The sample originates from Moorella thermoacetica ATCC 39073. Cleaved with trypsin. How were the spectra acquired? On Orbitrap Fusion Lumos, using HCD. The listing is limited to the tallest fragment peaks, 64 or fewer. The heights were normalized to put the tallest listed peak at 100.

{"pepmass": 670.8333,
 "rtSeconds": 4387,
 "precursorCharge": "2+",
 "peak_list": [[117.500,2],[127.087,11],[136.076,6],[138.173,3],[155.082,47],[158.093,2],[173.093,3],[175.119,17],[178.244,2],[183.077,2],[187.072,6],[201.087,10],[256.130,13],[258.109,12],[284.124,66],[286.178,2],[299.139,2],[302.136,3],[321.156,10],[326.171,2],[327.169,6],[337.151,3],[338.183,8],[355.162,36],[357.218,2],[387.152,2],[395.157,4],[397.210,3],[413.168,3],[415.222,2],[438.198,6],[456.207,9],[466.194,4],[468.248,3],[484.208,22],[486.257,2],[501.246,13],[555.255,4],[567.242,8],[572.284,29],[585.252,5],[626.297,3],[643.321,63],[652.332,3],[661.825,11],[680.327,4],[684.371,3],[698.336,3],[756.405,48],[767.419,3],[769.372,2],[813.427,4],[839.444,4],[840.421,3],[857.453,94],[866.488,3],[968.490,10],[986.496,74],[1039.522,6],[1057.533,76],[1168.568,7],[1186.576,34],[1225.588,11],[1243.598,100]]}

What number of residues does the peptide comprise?
12 residues long.

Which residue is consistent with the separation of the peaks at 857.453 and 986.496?
The match is glutamate (E): gap 129.043, residue mass 129.043.

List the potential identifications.
PGEAETLAAYYR (90%)

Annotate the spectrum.
1243.60 is y11; 857.45 is y7; 1057.53 is y9; 986.50 is y8; 284.12 is b3; 643.32 is y5; 756.41 is y6; 155.08 is b2; 355.16 is b4; 1186.58 is y10; 572.28 is y4; 484.21 is b5; 175.12 is y1; 501.25 is y3; 256.13 is a3; 258.11 is int(GEA); 127.09 is a2; 661.83 is parent-H2O++; 1225.59 is y11-H2O; 968.49 is y8-H2O; 201.09 is int(EA); 321.16 is y2-NH3; 456.21 is a5; 567.24 is b6-H2O; 338.18 is y2; 1168.57 is y10-H2O; 187.07 is int(GE); 136.08 is immonium Y; 1039.52 is y9-H2O; 327.17 is a4; 585.25 is b6; 466.19 is b5-H2O; 555.26 is y4-NH3; 680.33 is b7-H2O; 839.44 is y7-H2O; 626.30 is y5-NH3; 337.15 is b4-H2O; 173.09 is int(EA-CO); 698.34 is b7; 302.14 is int(AET); 769.37 is b8; 183.08 is int(EA-H2O); 158.09 is y1-NH3; 387.15 is int(GEAE); 286.18 is int(TLA); 415.22 is int(AETL)

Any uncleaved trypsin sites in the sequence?
Zero.

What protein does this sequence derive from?
Phosphoesterase (Moth_0919, Q2RK03), residues 108 to 119 (shared; other genes: 1).